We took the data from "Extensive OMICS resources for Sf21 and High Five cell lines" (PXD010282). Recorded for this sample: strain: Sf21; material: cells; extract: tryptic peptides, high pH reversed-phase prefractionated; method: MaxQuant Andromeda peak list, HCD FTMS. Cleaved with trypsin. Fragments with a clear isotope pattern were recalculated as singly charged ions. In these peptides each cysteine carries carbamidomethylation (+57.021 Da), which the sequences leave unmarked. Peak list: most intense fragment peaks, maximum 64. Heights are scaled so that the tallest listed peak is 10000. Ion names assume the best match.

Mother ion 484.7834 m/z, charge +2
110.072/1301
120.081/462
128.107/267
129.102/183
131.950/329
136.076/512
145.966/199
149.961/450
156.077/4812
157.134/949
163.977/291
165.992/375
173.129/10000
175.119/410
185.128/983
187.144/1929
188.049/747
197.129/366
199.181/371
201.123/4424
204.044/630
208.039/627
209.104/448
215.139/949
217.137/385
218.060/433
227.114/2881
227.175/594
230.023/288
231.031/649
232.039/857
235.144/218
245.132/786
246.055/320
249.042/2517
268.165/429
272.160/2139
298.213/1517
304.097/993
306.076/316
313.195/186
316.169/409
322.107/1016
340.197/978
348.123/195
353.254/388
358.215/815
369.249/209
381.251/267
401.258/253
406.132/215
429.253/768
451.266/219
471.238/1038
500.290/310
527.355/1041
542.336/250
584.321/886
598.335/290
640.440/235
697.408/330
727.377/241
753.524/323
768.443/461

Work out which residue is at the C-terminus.
H, that is, histidine.

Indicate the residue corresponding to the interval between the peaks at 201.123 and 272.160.
It works out to 71.037, which fits alanine (A) (residue mass 71.037).

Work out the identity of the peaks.
y1 +H (156.077); y2 +A (227.114); y3 +L (340.197); y4 +M (471.238); y5 +L (584.321); y6 +L (697.408); y7 +A (768.443); b2 +SL (201.123); b3 +A (272.160); y2-18 (209.104); a2 (173.129); internal LA-28 (157.134); internal LA (185.128); internal LL-28 (199.181); internal LM-28 (217.137); internal LL (227.175); internal LM (245.132); internal LAL (298.213); internal MLA (316.169); internal LLM (358.215); internal ALLM (429.253); immonium H (110.072)

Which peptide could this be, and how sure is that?
SLALLMLAH - 99%

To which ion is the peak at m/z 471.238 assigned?
What appears at m/z 471.238 is y4, namely the last 4 residues (MLAH), charge 1+.

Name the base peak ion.
m/z 173.129 corresponds to a2, i.e. the first 2 residues (SL), charge 1+, minus CO.

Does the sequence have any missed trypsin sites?
There are none.